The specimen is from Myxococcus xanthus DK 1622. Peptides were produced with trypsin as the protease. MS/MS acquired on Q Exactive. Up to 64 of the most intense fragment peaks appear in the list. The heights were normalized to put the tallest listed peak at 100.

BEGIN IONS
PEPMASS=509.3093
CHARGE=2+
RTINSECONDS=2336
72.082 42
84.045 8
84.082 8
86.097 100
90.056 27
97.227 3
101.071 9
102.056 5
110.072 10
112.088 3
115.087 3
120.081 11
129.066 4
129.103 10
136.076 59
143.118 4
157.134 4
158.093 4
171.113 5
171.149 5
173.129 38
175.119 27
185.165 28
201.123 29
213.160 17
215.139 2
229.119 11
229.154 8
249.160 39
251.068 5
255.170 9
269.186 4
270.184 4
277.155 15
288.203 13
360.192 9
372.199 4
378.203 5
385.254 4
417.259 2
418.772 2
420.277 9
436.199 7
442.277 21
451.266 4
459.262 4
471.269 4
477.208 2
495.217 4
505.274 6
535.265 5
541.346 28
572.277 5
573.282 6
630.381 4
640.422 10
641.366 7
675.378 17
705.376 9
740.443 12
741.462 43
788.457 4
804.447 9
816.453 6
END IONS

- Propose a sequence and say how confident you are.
  YLTVVGPIR
Posterior probability: 99%

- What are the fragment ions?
  L/I immonium	86.10
Y immonium	136.08
y7	741.46
V immonium	72.08
a2	249.16
internal-TV-CO	173.13
internal-TV	201.12
y5	541.35
y1	175.12
y4	442.28
b2	277.16
y2	288.20
b3-H2O	360.19
b3	378.20
b4-H2O	459.26
y1-NH3	158.09
y3	385.25
R-NH3 immonium	112.09
y8-H2O(2+)	418.77
internal-LT	215.14

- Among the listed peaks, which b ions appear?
  b2 and b3.

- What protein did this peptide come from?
  Outer membrane protein, OMP85 family (MXAN_6464, Q1CYD6), residues 642 to 650.

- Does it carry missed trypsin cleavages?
  None were missed.

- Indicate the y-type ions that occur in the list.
  y1, y2, y3, y4, y5 and y7.